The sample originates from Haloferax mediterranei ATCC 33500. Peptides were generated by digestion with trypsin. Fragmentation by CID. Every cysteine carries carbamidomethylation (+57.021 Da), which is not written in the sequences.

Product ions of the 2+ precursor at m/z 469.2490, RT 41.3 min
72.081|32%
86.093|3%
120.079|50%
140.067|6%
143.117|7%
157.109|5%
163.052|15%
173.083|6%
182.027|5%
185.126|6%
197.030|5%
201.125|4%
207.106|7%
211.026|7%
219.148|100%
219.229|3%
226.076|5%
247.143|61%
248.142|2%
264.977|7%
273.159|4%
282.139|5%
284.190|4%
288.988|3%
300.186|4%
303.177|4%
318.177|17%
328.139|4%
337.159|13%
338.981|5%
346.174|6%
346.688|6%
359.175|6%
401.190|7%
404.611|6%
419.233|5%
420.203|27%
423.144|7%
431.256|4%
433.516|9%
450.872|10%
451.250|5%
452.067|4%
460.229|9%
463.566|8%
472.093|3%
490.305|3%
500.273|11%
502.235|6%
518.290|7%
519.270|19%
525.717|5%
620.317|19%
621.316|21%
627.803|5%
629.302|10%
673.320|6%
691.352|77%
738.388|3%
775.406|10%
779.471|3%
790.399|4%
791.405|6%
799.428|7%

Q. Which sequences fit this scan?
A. FVATVGGMR
Confidence: 0.95

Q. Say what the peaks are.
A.
y4+	420.203
y5+	519.270
y6+	620.317
y7+	691.352
b2+	247.143
b3+	318.177
b4+	419.233
b5+	518.290
y1-H2O+	157.109
y5-NH3+	502.235
a2+	219.148
V immonium	72.081
F immonium	120.079

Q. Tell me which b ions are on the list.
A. b2, b3, b4 and b5.

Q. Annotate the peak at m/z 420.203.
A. The ion at m/z 420.203 is y4+, corresponding to the last 4 residues (GGMR), charge 1+.